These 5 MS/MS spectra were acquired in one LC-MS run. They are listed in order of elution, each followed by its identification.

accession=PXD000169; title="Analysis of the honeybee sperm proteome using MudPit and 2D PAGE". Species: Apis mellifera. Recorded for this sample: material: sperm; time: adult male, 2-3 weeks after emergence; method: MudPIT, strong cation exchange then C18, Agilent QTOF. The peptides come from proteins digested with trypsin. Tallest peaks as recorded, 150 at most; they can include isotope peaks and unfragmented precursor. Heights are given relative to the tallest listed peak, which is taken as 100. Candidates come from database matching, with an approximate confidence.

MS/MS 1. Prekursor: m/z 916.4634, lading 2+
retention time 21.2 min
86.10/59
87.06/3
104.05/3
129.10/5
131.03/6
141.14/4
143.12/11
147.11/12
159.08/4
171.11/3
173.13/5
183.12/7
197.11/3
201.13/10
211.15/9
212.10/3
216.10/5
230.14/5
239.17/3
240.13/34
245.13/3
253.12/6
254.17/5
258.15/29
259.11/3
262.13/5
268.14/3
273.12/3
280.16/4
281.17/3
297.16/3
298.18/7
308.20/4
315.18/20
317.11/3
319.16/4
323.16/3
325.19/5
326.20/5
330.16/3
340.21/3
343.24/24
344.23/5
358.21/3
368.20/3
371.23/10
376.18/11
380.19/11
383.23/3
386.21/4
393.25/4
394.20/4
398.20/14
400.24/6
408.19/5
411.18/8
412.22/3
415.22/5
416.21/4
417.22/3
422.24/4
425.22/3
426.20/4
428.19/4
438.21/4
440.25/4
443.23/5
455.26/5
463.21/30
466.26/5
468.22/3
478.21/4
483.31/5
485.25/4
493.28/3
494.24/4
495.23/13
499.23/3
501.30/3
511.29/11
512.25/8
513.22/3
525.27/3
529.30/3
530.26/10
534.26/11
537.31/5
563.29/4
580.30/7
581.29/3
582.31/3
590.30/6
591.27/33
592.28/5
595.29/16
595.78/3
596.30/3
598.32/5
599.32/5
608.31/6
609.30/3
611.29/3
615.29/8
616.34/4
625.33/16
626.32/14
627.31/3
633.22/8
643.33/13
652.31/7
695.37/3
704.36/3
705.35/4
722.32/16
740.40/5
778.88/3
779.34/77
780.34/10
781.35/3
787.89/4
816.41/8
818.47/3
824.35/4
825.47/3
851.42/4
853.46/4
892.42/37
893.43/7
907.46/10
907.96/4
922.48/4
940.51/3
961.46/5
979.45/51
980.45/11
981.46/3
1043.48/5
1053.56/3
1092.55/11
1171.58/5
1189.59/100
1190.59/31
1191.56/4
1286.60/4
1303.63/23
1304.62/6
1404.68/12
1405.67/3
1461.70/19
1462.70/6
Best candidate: ISGLGTNPLSLGMGASGGDK, very high, 99%
Mods: none
Chemical formula: C76H130N22O28S
Matched intensity: 67%
Cleavages seen: 18 of 19
Protein: Uncharacterized protein LOC410520 (LOC410520, A0A7M7R6S7)
Protein positions: 230-249
Measured neutral mass: 1830.912 Da
Fragment ions: 87.06 immonium N | 104.05 immonium M | 129.10 y(1)-H2O+ | 147.11 y(1)+ | 159.08 GT internal | 173.13 a(2)+ | 201.13 b(2)+ | 211.15 PL internal | 212.10 NP internal | 216.10 TN internal | 230.14 a(3)+ | 240.13 b(3)-H2O+ | 258.15 b(3)+ | 262.13 y(2)+ | 273.12 GTN internal | 280.16 PLS-H2O internal | 298.18 PLS internal | 317.11 SGGD internal | 319.16 y(3)+ | 325.19 NPL internal | 343.24 a(4)+ | 371.23 b(4)+ | 376.18 y(4)+ | 386.21 LGTN internal | 412.22 NPLS internal | 438.21 y(10)-NH3++ | 463.21 y(5)+ | 501.30 a(6)+ | 511.29 b(6)-H2O+ | 529.30 b(6)+ | 534.26 y(6)+ | 591.27 y(7)+ | 592.28 y(7)+ M+1 | 595.29 y(13)++ | 599.32 PLSLGM internal | 625.33 b(7)-H2O+ | 626.32 b(7)-NH3+ | 643.33 b(7)+ | 652.31 y(14)++ | 722.32 y(8)+ | 740.40 b(8)+ | 778.88 y(17)-H2O++ | 779.34 y(9)+ | 780.34 y(9)+ M+1 | 781.35 y(9)+ M+2 | 787.89 y(17)++ | 816.41 y(18)++ | 851.42 y(19)-NH3++ | 853.46 b(9)+ | 892.42 y(10)+ | 893.43 y(10)+ M+1 | 907.46 parent-H2O++ | 907.96 parent-H2O++ M+1 | 922.48 b(10)-H2O+ | 940.51 b(10)+ | 961.46 y(11)-H2O+ | 979.45 y(11)+ | 980.45 y(11)+ M+1 | 981.46 y(11)+ M+2 | 1053.56 b(11)+ | 1092.55 y(12)+ | 1171.58 y(13)-H2O+ | 1189.59 y(13)+ | 1190.59 y(13)+ M+1 | 1286.60 y(14)-NH3+ | 1303.63 y(14)+ | 1304.62 y(14)+ M+1 | 1404.68 y(15)+ | 1405.67 y(15)+ M+1 | 1461.70 y(16)+ | 1462.70 y(16)+ M+1

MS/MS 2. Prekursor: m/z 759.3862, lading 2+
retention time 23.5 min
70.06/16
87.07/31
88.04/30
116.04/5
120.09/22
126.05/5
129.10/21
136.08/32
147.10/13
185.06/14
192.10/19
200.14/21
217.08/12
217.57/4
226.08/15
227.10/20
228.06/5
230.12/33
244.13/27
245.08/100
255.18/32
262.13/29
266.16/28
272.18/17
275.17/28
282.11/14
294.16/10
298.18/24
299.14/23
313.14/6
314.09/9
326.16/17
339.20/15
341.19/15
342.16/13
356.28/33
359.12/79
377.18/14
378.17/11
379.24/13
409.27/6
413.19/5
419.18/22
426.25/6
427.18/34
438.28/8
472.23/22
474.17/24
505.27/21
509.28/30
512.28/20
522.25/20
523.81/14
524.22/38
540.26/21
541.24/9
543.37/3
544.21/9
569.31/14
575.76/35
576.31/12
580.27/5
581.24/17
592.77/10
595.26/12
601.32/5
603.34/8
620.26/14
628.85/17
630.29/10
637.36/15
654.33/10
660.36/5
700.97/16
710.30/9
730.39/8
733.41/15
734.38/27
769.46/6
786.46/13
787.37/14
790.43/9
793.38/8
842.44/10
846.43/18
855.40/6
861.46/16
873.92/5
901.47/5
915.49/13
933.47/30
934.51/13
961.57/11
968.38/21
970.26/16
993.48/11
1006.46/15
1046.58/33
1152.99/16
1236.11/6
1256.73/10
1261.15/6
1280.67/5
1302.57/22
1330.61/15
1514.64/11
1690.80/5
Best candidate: DENLLSLIDKDDK, very high, 99%
Mods: none
Chemical formula: C64H108N16O26
Matched intensity: 27%
Cleavages seen: 8 of 12
Protein: Dynein beta chain, ciliary (LOC411894, A0A7M7IJG5)
Protein positions: 808-820
Measured neutral mass: 1516.758 Da
Fragment ions: 88.04 a(1)+ | 129.10 y(1)-H2O+ | 217.08 a(2)+ | 244.13 y(2)-H2O+ | 245.08 b(2)+ | 262.13 y(2)+ | 359.12 b(3)+ | 377.18 y(3)+ | 505.27 y(4)+ | 523.81 y(9)++ | 628.85 y(11)-NH3++ | 637.36 y(11)++ | 654.33 b(6)-H2O+ | 846.43 y(7)+ | 915.49 y(8)-H2O+ | 933.47 y(8)+ | 1046.58 y(9)+ | 1256.73 y(11)-NH3+

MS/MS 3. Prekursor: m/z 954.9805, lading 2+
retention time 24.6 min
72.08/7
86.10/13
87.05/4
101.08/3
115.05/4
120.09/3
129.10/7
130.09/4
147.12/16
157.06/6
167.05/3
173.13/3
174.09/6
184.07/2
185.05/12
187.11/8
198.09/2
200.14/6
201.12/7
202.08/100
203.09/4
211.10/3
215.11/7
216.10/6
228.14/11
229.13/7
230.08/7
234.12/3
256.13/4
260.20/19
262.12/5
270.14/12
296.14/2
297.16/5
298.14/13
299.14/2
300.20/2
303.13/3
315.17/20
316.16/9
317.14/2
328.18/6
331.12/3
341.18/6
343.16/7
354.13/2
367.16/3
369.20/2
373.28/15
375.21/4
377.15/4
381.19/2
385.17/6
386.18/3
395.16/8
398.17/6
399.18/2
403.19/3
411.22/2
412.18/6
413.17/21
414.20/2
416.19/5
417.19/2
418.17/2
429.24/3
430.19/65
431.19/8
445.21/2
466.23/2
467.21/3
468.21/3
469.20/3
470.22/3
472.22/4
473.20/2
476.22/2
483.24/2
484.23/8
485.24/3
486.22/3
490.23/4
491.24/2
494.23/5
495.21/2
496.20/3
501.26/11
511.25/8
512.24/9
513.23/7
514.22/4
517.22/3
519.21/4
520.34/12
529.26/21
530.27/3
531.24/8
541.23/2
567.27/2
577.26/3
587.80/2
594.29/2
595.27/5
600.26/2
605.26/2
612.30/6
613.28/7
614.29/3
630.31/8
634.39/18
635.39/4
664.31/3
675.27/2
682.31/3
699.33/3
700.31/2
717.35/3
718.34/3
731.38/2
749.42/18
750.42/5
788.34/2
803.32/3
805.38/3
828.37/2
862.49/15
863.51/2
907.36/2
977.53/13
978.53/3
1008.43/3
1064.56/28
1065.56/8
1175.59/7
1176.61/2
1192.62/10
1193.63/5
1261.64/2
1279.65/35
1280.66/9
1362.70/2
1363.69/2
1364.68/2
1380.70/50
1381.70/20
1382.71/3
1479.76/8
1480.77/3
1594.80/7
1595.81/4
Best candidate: SNLDVTSQSDIDNFLLK, very high, 99%
Mods: none
Chemical formula: C82H133N21O31
Matched intensity: 77%
Cleavages seen: 15 of 16
Protein: Enolase (LOC552678, A0A7M7SRI2)
Protein positions: 81-97
Measured neutral mass: 1907.946 Da
Fragment ions: 72.08 immonium V | 86.10 immonium L/I | 87.05 immonium N | 129.10 y(1)-H2O+ | 130.09 y(1)-NH3+ | 147.12 y(1)+ | 173.13 VT-CO internal | 174.09 a(2)+ | 184.07 b(2)-H2O+ | 185.05 b(2)-NH3+ | 187.11 DV-CO internal | 200.14 NL-CO internal | 201.12 VT internal | 202.08 b(2)+ | 203.09 b(2)+ M+1 | 215.11 DV internal | 228.14 NL internal | 230.08 DN internal | 234.12 NF-CO internal | 260.20 y(2)+ | 262.12 NF internal | 297.16 b(3)-H2O+ | 298.14 b(3)-NH3+ | 299.14 b(3)-NH3+ M+1 | 303.13 SQS internal | 315.17 b(3)+ | 316.16 DVT internal | 328.18 LDV internal | 331.12 QSD internal | 343.16 NLD internal | 373.28 y(3)+ | 375.21 NFL internal | 377.15 DNF internal | 412.18 b(4)-H2O+ | 413.17 b(4)-NH3+ | 429.24 LDVT internal | 430.19 b(4)+ | 490.23 IDNF internal | 491.24 IDNF internal M+1 | 501.26 a(5)+ | 511.25 b(5)-H2O+ | 512.24 b(5)-NH3+ | 520.34 y(4)+ | 529.26 b(5)+ | 530.27 b(5)+ M+1 | 587.80 y(10)-H2O++ | 612.30 b(6)-H2O+ | 613.28 b(6)-NH3+ | 614.29 b(6)-NH3+ M+1 | 630.31 b(6)+ | 634.39 y(5)+ | 635.39 y(5)+ M+1 | 699.33 b(7)-H2O+ | 700.31 b(7)-NH3+ | 717.35 b(7)+ | 749.42 y(6)+ | 750.42 y(6)+ M+1 | 828.37 b(8)-NH3+ | 862.49 y(7)+ | 977.53 y(8)+ | 978.53 y(8)+ M+1 | 1064.56 y(9)+ | 1065.56 y(9)+ M+1 | 1175.59 y(10)-NH3+ | 1176.61 y(10)-NH3+ M+1 | 1192.62 y(10)+ | 1193.63 y(10)+ M+1 | 1261.64 y(11)-H2O+ | 1279.65 y(11)+ | 1280.66 y(11)+ M+1 | 1362.70 y(12)-H2O+ | 1363.69 y(12)-NH3+ | 1364.68 y(12)-NH3+ M+1 | 1380.70 y(12)+ | 1381.70 y(12)+ M+1 | 1382.71 y(12)+ M+2 | 1479.76 y(13)+ | 1480.77 y(13)+ M+1 | 1594.80 y(14)+ | 1595.81 y(14)+ M+1

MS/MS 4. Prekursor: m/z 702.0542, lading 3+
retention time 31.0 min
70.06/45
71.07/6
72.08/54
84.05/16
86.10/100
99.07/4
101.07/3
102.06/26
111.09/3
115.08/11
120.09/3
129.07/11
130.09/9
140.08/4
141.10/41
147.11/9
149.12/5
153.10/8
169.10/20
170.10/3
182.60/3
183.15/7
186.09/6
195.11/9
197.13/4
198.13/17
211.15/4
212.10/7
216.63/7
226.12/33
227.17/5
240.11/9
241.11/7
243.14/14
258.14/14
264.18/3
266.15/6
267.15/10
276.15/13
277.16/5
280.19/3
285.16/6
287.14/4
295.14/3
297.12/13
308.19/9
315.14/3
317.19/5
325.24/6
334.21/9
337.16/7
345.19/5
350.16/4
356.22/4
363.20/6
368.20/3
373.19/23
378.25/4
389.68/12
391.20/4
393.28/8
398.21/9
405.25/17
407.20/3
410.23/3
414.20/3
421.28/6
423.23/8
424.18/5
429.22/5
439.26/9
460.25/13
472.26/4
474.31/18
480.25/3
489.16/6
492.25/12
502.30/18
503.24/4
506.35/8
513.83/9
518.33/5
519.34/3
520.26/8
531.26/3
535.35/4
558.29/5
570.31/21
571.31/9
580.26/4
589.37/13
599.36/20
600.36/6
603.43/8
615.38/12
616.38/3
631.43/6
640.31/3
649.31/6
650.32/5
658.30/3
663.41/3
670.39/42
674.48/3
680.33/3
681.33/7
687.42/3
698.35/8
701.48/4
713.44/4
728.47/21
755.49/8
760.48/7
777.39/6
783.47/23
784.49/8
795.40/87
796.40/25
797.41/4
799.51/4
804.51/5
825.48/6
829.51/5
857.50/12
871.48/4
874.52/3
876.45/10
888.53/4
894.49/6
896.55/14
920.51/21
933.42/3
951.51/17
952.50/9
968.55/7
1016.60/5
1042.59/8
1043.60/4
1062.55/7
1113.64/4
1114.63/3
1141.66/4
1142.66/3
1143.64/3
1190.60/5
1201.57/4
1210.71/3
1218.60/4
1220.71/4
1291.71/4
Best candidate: APPPPPILLEQGVPQFFEK, very high, 99%
Mods: none
Chemical formula: C102H154N22O26
Matched intensity: 65%
Cleavages seen: 15 of 18
Protein: Uncharacterized protein LOC102654965 (102654965, A0A7M7IKL3)
Protein positions: 1442-1460
Measured neutral mass: 2103.141 Da
Fragment ions: 70.06 immonium P | 71.07 immonium P M+1 | 72.08 immonium V | 86.10 immonium L/I | 101.07 immonium Q | 102.06 immonium E | 130.09 y(1)-NH3+ | 141.10 a(2)+ | 147.11 y(1)+ | 169.10 b(2)+ | 170.10 b(2)+ M+1 | 186.09 QG internal | 195.11 PP internal | 197.13 VP internal | 198.13 PQ-CO internal | 226.12 PQ internal | 258.14 y(2)-H2O+ | 266.15 b(3)+ | 267.15 FF-CO internal | 276.15 y(2)+ | 285.16 QGV internal | 295.14 FF internal | 345.19 b(4)-H2O+ | 356.22 LLE internal | 363.20 b(4)+ | 373.19 PQF internal | 389.68 y(6)-NH3++ | 398.21 y(6)++ | 405.25 PPPI internal | 414.20 EQGV internal | 421.28 PPIL internal | 423.23 y(3)+ | 424.18 FFE internal | 460.25 b(5)+ | 472.26 VPQF internal | 502.30 PPPPI internal | 518.33 PPPIL internal | 520.26 PQFF internal | 531.26 y(9)-H2O++ | 570.31 y(4)+ | 599.36 PPPPPI internal | 600.36 PPPPPI internal M+1 | 615.38 PPPPIL internal | 616.38 PPPPIL internal M+1 | 649.31 PQFFE internal | 650.32 PQFFE internal M+1 | 663.41 PPILLE internal | 670.39 b(7)+ | 680.33 y(5)-H2O+ | 681.33 y(5)-NH3+ | 698.35 y(5)+ | 777.39 y(6)-H2O+ | 783.47 b(8)+ | 795.40 y(6)+ | 796.40 y(6)+ M+1 | 797.41 y(6)+ M+2 | 871.48 y(15)++ | 876.45 y(7)-H2O+ | 894.49 y(7)+ | 896.55 b(9)+ | 951.51 y(8)+ | 952.50 y(8)+ M+1 | 968.55 y(17)++ | 1062.55 y(9)-NH3+ | 1190.60 y(10)-H2O+ | 1210.71 b(12)+ | 1291.71 b(13)-H2O+

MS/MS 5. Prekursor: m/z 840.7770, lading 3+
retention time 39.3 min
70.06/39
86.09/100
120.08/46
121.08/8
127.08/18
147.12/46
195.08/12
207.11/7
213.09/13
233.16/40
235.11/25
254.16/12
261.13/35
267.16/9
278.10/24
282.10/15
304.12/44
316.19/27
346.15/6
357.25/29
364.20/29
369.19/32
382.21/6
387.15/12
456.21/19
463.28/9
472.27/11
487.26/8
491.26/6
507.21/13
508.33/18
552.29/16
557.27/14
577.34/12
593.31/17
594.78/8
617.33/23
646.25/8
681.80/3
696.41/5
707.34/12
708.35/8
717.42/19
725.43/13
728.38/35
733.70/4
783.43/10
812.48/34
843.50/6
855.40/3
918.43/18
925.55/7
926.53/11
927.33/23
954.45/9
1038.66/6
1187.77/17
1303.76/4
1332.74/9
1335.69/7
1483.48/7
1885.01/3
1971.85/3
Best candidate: SFEETSPITPVFFILSPGVDPLK, high, 90%
Mods: none
Chemical formula: C120H182N24O35
Matched intensity: 39%
Cleavages seen: 10 of 22
Protein: Dynein beta chain, ciliary (LOC411894, A0A7M7IJG5)
Protein positions: 3940-3962
Measured neutral mass: 2519.309 Da
Fragment ions: 70.06 immonium P | 86.09 immonium L/I | 120.08 immonium F | 121.08 immonium F M+1 | 147.12 y(1)+ | 207.11 a(2)+ | 235.11 b(2)+ | 254.16 PGV internal | 346.15 b(3)-H2O+ | 357.25 y(3)+ | 463.28 y(9)++ | 472.27 y(4)+ | 508.33 PITPV internal | 725.43 y(7)+ | 812.48 y(8)+ | 925.55 y(9)+ | 1038.66 y(10)+ | 1332.74 y(12)+ | 1335.69 b(12)+